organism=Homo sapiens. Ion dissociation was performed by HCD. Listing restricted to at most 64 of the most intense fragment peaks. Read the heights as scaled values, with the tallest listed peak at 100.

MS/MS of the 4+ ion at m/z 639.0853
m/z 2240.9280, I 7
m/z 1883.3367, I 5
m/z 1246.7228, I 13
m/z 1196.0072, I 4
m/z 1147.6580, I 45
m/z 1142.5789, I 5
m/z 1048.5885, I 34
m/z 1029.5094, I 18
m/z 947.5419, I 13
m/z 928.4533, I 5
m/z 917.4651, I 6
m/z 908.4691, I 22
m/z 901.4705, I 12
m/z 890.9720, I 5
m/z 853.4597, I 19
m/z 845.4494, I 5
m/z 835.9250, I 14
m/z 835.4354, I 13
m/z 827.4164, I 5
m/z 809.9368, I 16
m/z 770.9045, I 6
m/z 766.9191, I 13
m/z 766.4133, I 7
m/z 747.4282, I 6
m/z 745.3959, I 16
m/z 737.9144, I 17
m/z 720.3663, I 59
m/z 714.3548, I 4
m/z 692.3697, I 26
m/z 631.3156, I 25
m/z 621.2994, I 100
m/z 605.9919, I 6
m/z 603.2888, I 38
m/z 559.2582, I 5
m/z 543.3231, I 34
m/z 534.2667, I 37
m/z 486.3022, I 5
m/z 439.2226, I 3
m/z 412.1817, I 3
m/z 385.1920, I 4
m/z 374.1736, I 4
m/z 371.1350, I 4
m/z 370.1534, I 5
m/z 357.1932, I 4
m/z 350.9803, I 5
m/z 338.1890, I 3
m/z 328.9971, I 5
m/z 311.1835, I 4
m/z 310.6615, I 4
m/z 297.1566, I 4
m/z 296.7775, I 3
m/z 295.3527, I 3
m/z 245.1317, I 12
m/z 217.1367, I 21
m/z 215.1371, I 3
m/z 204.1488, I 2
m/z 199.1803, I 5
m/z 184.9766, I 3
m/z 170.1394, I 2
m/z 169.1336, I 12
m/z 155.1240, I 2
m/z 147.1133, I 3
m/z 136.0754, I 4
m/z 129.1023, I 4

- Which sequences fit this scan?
  RVYDSVQSSGPMVVTSLTEELKK
ID confidence: 0.99

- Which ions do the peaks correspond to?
  129.1023 is y1-H2O, 136.0754 is imm(Y), 147.1133 is y1, 215.1371 is int LT, 385.1920 is int GPMV, 534.2667 is b4, 603.2888 is b5-H2O, 621.2994 is b5, 692.3697 is a6, 720.3663 is b6, 737.9144 is y13(2+), 747.4282 is y6, 766.4133 is y14(2+), 809.9368 is y15(2+), 853.4597 is y16(2+), 908.4691 is y17-H2O(2+), 947.5419 is y8, 1048.5885 is y9, 1147.6580 is y10, 1246.7228 is y11

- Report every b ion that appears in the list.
  b4, b5 and b6.

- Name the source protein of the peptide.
  Suppressor of cytokine signaling 6 (SOCS6, O14544), residues 356 to 378.